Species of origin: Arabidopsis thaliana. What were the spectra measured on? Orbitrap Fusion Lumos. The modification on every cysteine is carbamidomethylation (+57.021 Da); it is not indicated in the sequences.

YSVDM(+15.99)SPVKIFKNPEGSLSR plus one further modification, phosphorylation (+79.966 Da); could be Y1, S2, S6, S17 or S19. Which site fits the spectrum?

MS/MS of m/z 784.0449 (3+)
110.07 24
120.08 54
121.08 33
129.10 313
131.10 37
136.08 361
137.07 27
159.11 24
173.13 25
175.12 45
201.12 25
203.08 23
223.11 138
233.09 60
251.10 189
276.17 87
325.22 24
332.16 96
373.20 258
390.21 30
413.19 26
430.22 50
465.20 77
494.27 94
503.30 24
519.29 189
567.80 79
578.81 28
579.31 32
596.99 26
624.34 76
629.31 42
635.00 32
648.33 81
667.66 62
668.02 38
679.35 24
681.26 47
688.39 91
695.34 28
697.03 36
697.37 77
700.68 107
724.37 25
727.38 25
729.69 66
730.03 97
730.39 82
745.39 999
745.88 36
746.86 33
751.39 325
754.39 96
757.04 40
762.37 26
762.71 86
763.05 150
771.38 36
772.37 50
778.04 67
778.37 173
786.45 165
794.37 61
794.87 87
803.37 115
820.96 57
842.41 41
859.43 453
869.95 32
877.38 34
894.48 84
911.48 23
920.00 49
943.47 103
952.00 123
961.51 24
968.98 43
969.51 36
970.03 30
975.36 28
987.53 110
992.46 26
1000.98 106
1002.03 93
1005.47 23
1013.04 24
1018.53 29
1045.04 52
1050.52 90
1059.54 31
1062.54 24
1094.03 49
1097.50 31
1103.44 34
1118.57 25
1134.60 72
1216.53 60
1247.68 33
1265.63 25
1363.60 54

Ion evidence (b2 at 251.10, y16 2+ at 943.47 and y17 2+ at 1000.98) fits S6, not S2. b2 at 251.10, y16 2+ at 943.47 and y17 2+ at 1000.98 can be matched with the modification on S6, but not with it on Y1. Ion evidence (y7 2+ at 373.20, y7 at 745.39 and y8 at 859.43) fits S6, not S17. The modification is located at S6, i.e. YSVDM(+15.99)S(+79.97)PVKIFKNPEGSLSR.

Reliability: confident
Peak labels: 175.12 y1; 519.29 y5; 648.33 y6; 745.39 y7; 373.20 y7 2+; 859.43 y8; 430.22 y8 2+; 987.53 y9; 494.27 y9 2+; 1134.60 y10; 567.80 y10 2+; 1247.68 y11; 624.34 y11 2+; 688.39 y12 2+; 786.45 y14 2+; 869.95 y15 2+; 943.47 y16 2+; 1000.98 y17 2+; 667.66 y17 3+; 1050.52 y18 2+; 700.68 y18 3+; 1094.03 y19 2+; 729.69 y19 3+; 251.10 b2; 465.20 b4; 975.36 b8; 1216.53 b10; 1363.60 b11; 803.37 b13 2+; 727.38 y7-H2O; 842.41 y8-NH3; 969.51 y9-H2O; 820.96 y15-H3PO4 2+; 894.48 y16-H3PO4 2+; 911.48 y16-CH4SO 2+; 952.00 y17-H3PO4 2+; 968.98 y17-CH4SO 2+; 992.46 y17-NH3 2+; 1018.53 y18-CH4SO 2+; 1045.04 y19-H3PO4 2+; 233.09 b2-H2O; 332.16 b3-H2O; 681.26 b6-H3PO4; 877.38 b8-H3PO4; 1005.47 b9-H3PO4; 1118.57 b10-H3PO4; 1265.63 b11-H3PO4; 697.37 b12-H3PO4 2+; 754.39 b13-H3PO4 2+; 794.37 b13-H2O 2+; 794.87 b13-NH3 2+; 223.11 a2; 751.39 prec-H3PO4 3+; 762.71 prec-CH4SO 3+; 778.04 prec-H2O 3+; 778.37 prec-NH3 3+; 173.13 SL-CO internal; 201.12 SL internal; 276.17 FK internal; 325.22 PVK internal; 390.21 FKN internal; 503.30 IFKN internal; 120.08 imm F; 136.08 imm Y; 730.03 y19 3+ iso1; 763.05 prec-CH4SO 3+ iso1